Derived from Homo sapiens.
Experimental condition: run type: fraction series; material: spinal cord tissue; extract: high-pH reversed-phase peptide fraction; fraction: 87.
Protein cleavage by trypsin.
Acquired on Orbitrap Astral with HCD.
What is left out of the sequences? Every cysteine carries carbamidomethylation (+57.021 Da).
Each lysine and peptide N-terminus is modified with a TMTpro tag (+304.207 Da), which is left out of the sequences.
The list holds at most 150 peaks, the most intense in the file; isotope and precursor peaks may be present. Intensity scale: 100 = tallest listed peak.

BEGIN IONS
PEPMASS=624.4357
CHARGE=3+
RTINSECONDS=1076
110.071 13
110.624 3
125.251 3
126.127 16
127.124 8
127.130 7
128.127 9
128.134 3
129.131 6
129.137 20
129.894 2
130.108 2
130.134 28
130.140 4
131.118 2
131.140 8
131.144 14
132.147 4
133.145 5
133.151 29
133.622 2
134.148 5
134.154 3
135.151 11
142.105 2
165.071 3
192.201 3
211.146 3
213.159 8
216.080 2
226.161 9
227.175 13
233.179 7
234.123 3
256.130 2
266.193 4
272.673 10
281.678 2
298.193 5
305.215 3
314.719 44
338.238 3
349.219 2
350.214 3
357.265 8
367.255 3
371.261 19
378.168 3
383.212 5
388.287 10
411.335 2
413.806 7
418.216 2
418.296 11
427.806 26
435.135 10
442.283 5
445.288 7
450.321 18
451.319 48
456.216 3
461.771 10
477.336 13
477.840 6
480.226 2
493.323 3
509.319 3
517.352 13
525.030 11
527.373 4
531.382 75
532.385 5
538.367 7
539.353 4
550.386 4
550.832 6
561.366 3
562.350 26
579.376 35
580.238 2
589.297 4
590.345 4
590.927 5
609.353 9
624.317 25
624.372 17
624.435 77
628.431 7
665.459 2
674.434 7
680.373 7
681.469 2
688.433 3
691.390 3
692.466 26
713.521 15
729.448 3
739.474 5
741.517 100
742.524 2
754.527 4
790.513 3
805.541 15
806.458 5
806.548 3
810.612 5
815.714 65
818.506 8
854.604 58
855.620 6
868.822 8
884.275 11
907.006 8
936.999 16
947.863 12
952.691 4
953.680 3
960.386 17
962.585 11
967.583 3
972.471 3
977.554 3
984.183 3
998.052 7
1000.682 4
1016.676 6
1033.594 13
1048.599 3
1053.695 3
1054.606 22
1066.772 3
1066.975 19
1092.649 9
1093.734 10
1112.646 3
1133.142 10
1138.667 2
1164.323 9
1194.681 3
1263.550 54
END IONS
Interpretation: LIPIIVLLLQK (confidence 0.99)
Mods: only the fixed ones; Explained intensity: 46%; From protein: Unconventional myosin-Ig (MYO1G, B0I1T2); Residues: 709-719; Neutral mass: 1870.285 Da
Interpreted peaks: 126.127 is reporter | 127.124 is reporter | 127.130 is reporter | 128.127 is reporter | 128.134 is reporter | 129.131 is reporter | 129.137 is reporter | 130.134 is reporter | 130.140 is reporter | 131.140 is reporter | 131.144 is reporter | 132.147 is reporter | 133.145 is reporter | 133.151 is reporter | 134.148 is reporter | 134.154 is reporter | 135.151 is reporter | 226.161 is y1++ | 281.678 is y2-NH3++ | 305.215 is cleaved tag | 418.296 is b1 | 451.319 is y1 | 531.382 is b2 | 532.385 is b2 M+1 | 561.366 is y2-H2O | 562.350 is y2-NH3 | 579.376 is y2 | 624.435 is precursor+++ | 628.431 is b3 | 692.466 is y3 | 713.521 is a4 | 741.517 is b4 | 742.524 is b4 M+1 | 805.541 is y4 | 806.548 is y4 M+1 | 854.604 is b5 | 953.680 is b6 | 1000.682 is y6-NH3 | 1066.772 is b7